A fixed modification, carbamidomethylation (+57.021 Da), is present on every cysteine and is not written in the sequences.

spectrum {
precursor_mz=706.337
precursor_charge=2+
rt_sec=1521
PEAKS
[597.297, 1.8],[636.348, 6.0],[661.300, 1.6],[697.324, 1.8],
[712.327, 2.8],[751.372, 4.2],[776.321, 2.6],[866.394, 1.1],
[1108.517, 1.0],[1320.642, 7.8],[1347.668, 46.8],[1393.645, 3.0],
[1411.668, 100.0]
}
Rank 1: M[Oxidation]RELDDLYQGR
Match confidence: fairly high
Mods: oxidation on M1; Formula: C58H94N18O21S; Share of listed intensity explained: 13%; Protein match: Alanine dehydrogenase (CCNA_03689, A0A0H3CC84); Species: Caulobacter vibrioides; Precursor neutral mass: 1410.659 Da
Peak annotations:
- 636.348: y5
- 751.372: y6 +D
- 866.394: y7 +D
- 1108.517: y9 +EL
- 661.300: b5
- 776.321: b6 +D
- 597.297: b5-CH4SO
- 712.327: b6-CH4SO
- 697.324: prec-H2O(2+)

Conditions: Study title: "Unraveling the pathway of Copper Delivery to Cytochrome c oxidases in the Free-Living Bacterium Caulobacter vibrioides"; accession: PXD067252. Species sampled: Caulobacter vibrioides NA1000. Sample details: strain: NA1000; material: whole cells. Protease for the digest: trypsin. Measurements were performed with timsTOF Pro as the instrument.